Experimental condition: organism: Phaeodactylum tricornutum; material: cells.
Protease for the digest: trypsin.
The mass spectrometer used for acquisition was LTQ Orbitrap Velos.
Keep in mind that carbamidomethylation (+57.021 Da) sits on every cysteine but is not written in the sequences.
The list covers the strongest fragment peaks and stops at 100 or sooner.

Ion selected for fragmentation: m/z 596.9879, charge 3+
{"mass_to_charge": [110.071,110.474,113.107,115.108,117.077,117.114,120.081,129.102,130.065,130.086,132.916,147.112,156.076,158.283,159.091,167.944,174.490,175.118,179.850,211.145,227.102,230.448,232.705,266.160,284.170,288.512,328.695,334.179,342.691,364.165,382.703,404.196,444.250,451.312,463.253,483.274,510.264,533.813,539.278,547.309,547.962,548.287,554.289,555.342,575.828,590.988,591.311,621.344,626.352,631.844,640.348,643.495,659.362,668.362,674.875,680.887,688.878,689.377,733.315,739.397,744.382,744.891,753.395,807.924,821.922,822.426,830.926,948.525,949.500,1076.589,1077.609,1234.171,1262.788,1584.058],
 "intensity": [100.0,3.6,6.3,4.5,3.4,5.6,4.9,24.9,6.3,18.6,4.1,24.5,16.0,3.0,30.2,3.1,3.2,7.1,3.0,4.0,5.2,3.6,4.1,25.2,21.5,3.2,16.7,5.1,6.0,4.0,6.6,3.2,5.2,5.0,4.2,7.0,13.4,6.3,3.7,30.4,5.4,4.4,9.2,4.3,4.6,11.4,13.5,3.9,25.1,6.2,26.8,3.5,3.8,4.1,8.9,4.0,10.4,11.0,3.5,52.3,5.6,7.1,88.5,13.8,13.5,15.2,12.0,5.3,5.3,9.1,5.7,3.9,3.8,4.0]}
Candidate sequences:
#1 EIRREPLAQWPEHK (prob. 99%)
Modifications: none
Formula: C80H125N25O22
Mass error: -0.7 ppm
Cleavages seen: 8 of 13
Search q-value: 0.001
Precursor neutral mass: 1787.942 Da
Residues whose order the peaks leave open: E1-R4, P6-A8
Peak annotations: 110.071 -> H immonium; 753.395 -> b12 2+; 547.309 -> b9 2+; 159.091 -> W immonium; 640.348 -> b10 2+; 266.160 -> y2-H2O; 129.102 -> y1-H2O; 147.112 -> y1; 284.170 -> y2; 130.086 -> y1-NH3; 822.426 -> b13 2+ 13C; 591.311 -> precursor-NH3 3+; 821.922 -> b13 2+; 510.264 -> y4; 590.988 -> precursor-H2O 3+; 689.377 -> b11 2+ 13C; 688.878 -> b11 2+; 1076.589 -> b9-NH3; 744.891 -> b12-NH3 2+; 483.274 -> b8 2+; 382.703 -> b6-NH3 2+; 631.844 -> b10-NH3 2+; 342.691 -> b5 2+; 744.382 -> b12-H2O 2+; 948.525 -> b8-NH3; 227.102 -> int EP; 334.179 -> b5-NH3 2+; 555.342 -> b4; 211.145 -> int PL; 404.196 -> y6-NH3 2+